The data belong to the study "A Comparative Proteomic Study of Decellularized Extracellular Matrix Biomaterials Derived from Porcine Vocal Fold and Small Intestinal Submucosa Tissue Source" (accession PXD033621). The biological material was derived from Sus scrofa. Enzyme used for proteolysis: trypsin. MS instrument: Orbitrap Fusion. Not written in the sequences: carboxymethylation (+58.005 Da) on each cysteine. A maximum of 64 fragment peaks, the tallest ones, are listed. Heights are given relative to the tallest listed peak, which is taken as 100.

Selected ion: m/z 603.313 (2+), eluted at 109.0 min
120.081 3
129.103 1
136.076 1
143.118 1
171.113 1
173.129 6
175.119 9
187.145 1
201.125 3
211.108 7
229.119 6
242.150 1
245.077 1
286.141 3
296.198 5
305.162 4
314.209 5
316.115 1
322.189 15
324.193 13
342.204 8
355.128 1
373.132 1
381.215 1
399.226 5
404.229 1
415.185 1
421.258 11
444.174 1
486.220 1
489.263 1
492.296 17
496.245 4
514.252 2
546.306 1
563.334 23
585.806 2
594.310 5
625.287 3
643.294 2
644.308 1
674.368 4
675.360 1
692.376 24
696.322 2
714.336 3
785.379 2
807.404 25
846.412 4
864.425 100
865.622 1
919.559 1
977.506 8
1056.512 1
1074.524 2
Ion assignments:
immonium F: 120.08
int LG-CO: 143.12
int LG: 171.11
y1: 175.12
a2: 201.13
b2-H2O: 211.11
b2: 229.12
int AAV: 242.15
int DE: 245.08
int LGD: 286.14
y2-NH3: 305.16
a3: 314.21
int DEA: 316.12
y2: 322.19
b3-H2O: 324.19
b3: 342.20
b4-H2O: 381.22
b4: 399.23
y3-NH3: 404.23
int LGDE: 415.19
y3: 421.26
y9++: 489.26
y4: 492.30
b5-H2O: 496.25
b5: 514.25
y5-NH3: 546.31
y5: 563.33
parent-H2O++: 594.31
b6-H2O: 625.29
b6: 643.29
y6-H2O: 674.37
y6: 692.38
b7-H2O: 696.32
b7: 714.34
b8: 785.38
y7: 807.40
y8-H2O: 846.41
y8: 864.43
y9: 977.51
Potential peptides:
1. [+27.9949]-ISLGDEAAVFR: weak
2. IS[+27.9949]LGDEAAVFR: very weak
The peaks do not settle the modification site.
Measured neutral mass: 1204.611 Da